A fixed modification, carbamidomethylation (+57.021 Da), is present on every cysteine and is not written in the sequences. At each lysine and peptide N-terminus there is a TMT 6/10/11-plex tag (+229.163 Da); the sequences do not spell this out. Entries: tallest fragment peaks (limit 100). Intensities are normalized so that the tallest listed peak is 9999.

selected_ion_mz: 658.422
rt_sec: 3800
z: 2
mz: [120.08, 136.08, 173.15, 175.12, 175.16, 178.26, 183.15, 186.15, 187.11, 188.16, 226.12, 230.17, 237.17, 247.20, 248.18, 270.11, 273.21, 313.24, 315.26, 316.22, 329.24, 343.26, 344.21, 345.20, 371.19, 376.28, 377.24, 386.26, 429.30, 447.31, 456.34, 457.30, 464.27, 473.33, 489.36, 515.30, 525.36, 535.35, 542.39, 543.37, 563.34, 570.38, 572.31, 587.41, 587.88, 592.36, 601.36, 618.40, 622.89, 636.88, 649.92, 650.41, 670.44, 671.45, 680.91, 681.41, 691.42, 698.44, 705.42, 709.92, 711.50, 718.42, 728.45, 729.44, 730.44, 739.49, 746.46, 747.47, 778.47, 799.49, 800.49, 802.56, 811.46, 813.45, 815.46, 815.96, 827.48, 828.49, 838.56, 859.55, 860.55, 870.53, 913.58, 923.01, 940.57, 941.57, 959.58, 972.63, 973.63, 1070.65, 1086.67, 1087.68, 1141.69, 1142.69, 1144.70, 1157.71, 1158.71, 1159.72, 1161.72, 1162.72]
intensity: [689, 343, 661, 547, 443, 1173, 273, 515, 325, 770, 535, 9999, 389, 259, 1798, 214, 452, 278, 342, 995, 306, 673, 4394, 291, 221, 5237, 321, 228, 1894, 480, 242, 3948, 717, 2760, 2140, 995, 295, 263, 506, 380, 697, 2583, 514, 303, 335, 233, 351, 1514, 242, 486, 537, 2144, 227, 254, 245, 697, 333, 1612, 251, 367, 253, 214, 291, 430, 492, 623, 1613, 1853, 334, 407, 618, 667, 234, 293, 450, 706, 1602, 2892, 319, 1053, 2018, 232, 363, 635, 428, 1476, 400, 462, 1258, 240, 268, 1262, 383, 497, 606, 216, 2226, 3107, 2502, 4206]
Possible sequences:
1. NLLQELK - 99%
Modifications: only the fixed ones
Molecular formula: C54[13C]8H108N12[15N]2O16
Share of listed intensity explained: 43%
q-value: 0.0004
Measured neutral mass: 1314.829 Da
Stretches of unproven order: none
Ions assigned: 376.28 is y1; 489.36 is y2; 618.40 is y3; 746.46 is y4; 859.55 is y5; 972.63 is y6; 344.21 is b1; 457.30 is b2; 570.38 is b3; 698.44 is b4; 827.48 is b5; 940.57 is b6; 728.45 is y4-H2O; 729.44 is y4-NH3; 681.41 is b4-NH3; 316.22 is a1; 429.30 is a2; 542.39 is a3; 670.44 is a4; 799.49 is a5; 371.19 is internal LQE; 230.17 is cleaved tag

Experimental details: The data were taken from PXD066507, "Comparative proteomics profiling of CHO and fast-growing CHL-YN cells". Biological source: Cricetulus griseus. Proteolytic enzyme: trypsin. The instrument was Orbitrap Fusion Lumos, and the fragmentation method was HCD.